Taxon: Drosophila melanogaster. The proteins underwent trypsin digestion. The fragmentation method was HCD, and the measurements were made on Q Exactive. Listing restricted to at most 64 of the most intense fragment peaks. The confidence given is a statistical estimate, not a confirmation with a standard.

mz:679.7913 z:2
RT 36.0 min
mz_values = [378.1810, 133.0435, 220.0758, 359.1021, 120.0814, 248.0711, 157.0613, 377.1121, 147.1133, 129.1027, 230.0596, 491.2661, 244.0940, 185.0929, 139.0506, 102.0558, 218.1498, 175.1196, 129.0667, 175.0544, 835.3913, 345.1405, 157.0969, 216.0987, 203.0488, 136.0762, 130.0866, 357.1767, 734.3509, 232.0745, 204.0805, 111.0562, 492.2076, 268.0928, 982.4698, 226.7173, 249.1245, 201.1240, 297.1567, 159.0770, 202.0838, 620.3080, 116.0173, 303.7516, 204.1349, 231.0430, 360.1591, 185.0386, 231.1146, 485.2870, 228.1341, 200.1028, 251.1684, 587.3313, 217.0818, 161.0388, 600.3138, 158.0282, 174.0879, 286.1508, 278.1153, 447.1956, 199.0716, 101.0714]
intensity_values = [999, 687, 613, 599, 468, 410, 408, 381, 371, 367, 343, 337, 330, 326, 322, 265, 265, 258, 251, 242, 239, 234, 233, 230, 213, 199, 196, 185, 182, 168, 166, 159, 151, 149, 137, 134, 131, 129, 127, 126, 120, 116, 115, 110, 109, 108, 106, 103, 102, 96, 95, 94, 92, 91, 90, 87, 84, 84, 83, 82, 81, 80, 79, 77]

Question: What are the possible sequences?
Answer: C[Carbamidomethyl]SEFTNEIC[Carbamidomethyl]AK
Confidence: very high, 99%

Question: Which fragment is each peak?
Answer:
102.0558: E immonium
120.0814: F immonium
129.1027: y1-H2O+
130.0866: y1-NH3+
133.0435: a1+
147.1133: y1+
199.0716: int(SE-H2O)
201.1240: y2-NH3+
204.0805: int(C[Carbamidomethyl]A-CO)
216.0987: int(TN)
217.0818: int(SE)
218.1498: y2+
220.0758: a2+
230.0596: b2-H2O+
231.1146: int(FT-H2O)
232.0745: int(C[Carbamidomethyl]A)
244.0940: int(NE)
248.0711: b2+
249.1245: int(FT)
345.1405: int(TNE)
357.1767: int(NEI)
359.1021: b3-H2O+
377.1121: b3+
378.1810: y3+
491.2661: y4+
492.2076: int(EFTN)
620.3080: y5+
734.3509: y6+
835.3913: y7+
982.4698: y8+